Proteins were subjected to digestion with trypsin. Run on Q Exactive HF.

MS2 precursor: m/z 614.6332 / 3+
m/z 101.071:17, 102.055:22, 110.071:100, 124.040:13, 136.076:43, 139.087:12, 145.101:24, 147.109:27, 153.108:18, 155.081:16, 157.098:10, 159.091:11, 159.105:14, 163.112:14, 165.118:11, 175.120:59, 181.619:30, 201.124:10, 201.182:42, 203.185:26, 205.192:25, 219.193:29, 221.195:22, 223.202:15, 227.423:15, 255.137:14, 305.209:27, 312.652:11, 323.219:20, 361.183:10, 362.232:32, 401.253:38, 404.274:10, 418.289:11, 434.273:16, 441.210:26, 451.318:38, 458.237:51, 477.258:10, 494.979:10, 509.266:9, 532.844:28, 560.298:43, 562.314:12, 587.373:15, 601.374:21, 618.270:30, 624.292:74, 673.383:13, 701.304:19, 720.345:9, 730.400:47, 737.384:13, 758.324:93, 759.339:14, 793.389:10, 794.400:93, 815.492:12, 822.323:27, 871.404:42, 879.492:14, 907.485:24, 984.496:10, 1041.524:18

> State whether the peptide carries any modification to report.
Yes; an iTRAQ 8-plex tag on the N-terminus, oxidation on M2, oxidation on M9 and carbamidomethylation on C10.

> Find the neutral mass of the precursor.
Take the m/z, subtract 1.00728, multiply what remains by 3, and you get 1840.878 Da.

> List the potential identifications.
(itraq8)-GM(ox)DLGLLGM(ox)C(cam)PGER (99%)

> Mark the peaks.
[(102.06, "E immonium"), (175.12, "y1"), (361.18, "y3"), (362.23, "b1"), (441.21, "y4-NH3"), (458.24, "y4"), (509.27, "b2"), (560.30, "b3-CH4SO"), (618.27, "y5"), (624.29, "b3"), (673.38, "b4-CH4SO"), (701.30, "y6-CH4SO"), (730.40, "b5-CH4SO"), (737.38, "b4"), (758.32, "y7-CH4SO"), (794.40, "b5"), (822.32, "y7"), (871.40, "y8-CH4SO"), (879.49, "a6"), (907.49, "b6"), (984.50, "y9-CH4SO")]

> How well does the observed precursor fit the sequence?
The theoretical value, m/z 614.6336, yields a relative error of -0.6 ppm.